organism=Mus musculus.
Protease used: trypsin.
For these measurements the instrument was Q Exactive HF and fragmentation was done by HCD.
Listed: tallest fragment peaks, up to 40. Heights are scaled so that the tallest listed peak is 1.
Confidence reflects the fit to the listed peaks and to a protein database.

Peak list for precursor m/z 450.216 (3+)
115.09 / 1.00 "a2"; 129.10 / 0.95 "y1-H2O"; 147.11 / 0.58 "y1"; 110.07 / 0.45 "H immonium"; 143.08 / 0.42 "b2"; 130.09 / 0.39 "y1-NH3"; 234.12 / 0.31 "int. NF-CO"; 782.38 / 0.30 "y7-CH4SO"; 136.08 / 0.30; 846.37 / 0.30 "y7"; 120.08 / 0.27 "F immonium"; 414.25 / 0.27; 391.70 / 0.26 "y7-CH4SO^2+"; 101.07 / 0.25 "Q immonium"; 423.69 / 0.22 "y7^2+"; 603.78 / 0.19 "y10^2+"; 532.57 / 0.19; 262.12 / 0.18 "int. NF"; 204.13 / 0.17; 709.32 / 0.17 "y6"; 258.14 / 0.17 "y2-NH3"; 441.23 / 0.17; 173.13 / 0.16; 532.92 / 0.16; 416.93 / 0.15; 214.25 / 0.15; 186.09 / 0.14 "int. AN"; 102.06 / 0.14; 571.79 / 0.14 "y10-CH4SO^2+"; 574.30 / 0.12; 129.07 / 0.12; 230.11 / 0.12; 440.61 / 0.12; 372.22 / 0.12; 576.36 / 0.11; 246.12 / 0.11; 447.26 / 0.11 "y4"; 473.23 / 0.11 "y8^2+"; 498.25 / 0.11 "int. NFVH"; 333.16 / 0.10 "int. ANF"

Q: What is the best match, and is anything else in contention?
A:
1. AANFVHM[+15.9949]DTAQK: 99%

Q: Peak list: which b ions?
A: b2.

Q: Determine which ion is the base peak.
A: At m/z 115.09 the ion is a2, which denotes the first 2 residues (AA), charge 1+, minus CO.

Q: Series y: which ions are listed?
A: y1, y4, y6, y7, y8 and y10.